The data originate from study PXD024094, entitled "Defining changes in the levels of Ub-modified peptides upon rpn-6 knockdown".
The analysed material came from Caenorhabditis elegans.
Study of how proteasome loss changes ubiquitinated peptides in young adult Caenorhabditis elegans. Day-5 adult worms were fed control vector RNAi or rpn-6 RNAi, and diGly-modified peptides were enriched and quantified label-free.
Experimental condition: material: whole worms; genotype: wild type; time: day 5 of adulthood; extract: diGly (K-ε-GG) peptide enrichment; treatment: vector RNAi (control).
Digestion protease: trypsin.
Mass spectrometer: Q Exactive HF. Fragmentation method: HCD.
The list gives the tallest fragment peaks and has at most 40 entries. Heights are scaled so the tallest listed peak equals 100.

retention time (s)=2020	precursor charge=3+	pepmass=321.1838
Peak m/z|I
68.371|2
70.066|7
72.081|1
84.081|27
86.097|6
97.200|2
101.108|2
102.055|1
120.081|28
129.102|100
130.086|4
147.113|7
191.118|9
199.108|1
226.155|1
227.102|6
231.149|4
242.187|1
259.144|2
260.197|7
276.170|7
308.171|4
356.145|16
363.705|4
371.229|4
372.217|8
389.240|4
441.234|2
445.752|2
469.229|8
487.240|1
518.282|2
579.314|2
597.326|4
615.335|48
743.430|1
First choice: AFKPEELK (99%)
Formula: C45H72N10O13 | Theoretical neutral mass: 960.5280 Da | Intensity explained: 95% | Bond coverage: 7 of 7 | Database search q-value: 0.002 | From protein: Stress-induced protein 1 (sip-1, Q20363) | Neutral mass: 960.530 Da | Specificity: one end was not made by the enzyme
Fragment annotation: immonium P at 70.07, immonium K-NH3 at 84.08, immonium L/I at 86.10, immonium K at 101.11, immonium E at 102.06, immonium F at 120.08, y1-H2O at 129.10, y1-NH3 at 130.09, y1 at 147.11, a2 at 191.12, internal PE-CO at 199.11, internal KP at 226.16, internal PE at 227.10, y2-H2O at 242.19, y2 at 260.20, internal FK at 276.17, y5++ at 308.17, internal PEE at 356.15, y6-NH3++ at 363.71, y3-H2O at 371.23, y6++ at 372.22, y3 at 389.24, y7++ at 445.75, internal PEEL at 469.23, y4 at 518.28, y5-H2O at 597.33, y5 at 615.34, y6 at 743.43